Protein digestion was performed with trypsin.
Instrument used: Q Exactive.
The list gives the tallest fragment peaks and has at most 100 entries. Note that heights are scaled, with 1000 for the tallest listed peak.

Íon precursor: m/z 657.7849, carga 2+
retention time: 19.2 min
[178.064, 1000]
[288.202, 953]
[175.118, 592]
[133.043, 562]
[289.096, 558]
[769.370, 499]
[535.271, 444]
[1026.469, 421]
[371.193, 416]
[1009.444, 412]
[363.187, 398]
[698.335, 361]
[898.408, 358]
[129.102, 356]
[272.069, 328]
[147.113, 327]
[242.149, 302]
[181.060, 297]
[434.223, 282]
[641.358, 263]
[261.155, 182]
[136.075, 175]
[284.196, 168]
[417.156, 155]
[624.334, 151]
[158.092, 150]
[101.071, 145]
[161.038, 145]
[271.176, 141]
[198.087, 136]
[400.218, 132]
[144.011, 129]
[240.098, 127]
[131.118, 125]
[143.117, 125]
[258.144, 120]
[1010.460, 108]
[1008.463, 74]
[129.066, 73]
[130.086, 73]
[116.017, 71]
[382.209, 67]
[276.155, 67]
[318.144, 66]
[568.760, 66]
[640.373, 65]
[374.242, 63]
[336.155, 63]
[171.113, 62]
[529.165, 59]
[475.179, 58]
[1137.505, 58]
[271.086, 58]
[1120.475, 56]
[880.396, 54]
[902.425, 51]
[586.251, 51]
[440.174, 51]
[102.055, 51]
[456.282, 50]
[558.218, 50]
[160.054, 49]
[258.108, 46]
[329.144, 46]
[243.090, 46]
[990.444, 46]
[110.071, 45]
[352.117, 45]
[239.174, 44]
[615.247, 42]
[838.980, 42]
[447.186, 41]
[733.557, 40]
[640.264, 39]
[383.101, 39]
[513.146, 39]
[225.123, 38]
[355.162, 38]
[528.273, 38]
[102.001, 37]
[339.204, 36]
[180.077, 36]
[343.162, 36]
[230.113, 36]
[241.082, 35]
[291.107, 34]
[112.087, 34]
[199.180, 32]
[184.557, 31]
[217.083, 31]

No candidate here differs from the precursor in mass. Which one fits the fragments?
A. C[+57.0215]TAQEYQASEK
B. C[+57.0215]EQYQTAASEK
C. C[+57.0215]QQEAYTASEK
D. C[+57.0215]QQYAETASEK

Answer: C

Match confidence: 99%
Assigned peaks:
101.071	Imm-Q
102.055	Imm-E
129.102	y1-H2O
130.086	y1-NH3
133.043	a1
136.075	Imm-Y
147.113	y1
217.083	int SE
230.113	int QE-CO
240.098	int QE-H2O
258.108	int QE
258.144	y2-H2O
271.086	b2-H2O
272.069	b2-NH3
276.155	y2
289.096	b2
318.144	int AYT-H2O
329.144	int QEA
336.155	int AYT
363.187	y3
417.156	b3
434.223	y4
529.165	b4-NH3
535.271	y5
568.760	y10-H2O++
698.335	y6
769.370	y7
880.396	y8-H2O
898.408	y8
1008.463	y9-H2O
1009.444	y9-NH3
1026.469	y9
1137.505	y10-NH3